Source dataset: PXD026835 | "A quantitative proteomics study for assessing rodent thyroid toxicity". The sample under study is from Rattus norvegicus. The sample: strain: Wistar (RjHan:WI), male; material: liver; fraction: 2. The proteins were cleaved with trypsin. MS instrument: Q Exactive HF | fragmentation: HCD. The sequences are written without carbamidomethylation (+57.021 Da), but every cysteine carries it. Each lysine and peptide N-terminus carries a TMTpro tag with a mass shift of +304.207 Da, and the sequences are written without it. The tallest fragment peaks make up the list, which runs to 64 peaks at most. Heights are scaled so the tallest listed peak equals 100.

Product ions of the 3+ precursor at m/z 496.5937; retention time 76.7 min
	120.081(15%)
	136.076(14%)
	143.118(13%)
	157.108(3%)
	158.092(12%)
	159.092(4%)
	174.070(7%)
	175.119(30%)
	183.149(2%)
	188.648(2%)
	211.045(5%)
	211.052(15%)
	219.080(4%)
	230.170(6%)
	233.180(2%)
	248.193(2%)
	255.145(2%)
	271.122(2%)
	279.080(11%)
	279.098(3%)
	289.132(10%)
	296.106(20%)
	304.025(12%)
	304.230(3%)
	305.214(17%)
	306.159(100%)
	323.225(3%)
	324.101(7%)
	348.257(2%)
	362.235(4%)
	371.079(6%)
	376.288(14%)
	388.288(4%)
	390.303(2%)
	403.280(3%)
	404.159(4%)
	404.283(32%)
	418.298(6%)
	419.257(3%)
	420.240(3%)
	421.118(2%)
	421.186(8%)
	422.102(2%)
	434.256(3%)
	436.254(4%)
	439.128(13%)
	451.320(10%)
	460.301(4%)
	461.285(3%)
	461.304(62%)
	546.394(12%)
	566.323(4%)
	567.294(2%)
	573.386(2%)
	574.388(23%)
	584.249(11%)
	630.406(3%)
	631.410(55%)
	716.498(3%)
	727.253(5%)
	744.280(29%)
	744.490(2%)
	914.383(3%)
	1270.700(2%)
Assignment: VGLGICYDMR
Match confidence: 99%
PTMs: only the fixed ones
Molecular formula: C58[13C]7H107N15[15N]2O18S2
Error: -0.3 ppm
Bonds covered: 9 of 9
Protein: Omega-amidase NIT2 (Nit2, Q497B0)
Measured neutral mass: 1486.759 Da
Fragment matches:
175.119  y1 +R
306.159  y2 +M
421.186  y3 +D
584.249  y4 +Y
744.280  y5 +C
914.383  y7 +GI
404.283  b1 +V
461.304  b2 +G
574.388  b3 +L
631.410  b4 +G
744.490  b5 +I
157.108  y1-H2O
158.092  y1-NH3
289.132  y2-NH3
404.159  y3-NH3
727.253  y5-NH3
376.288  a1
546.394  a3
716.498  a5
279.098  internal-YD
296.106  internal-CY-CO
324.101  internal-CY
439.128  internal-CYD
136.076  immonium Y
305.214  cleaved tag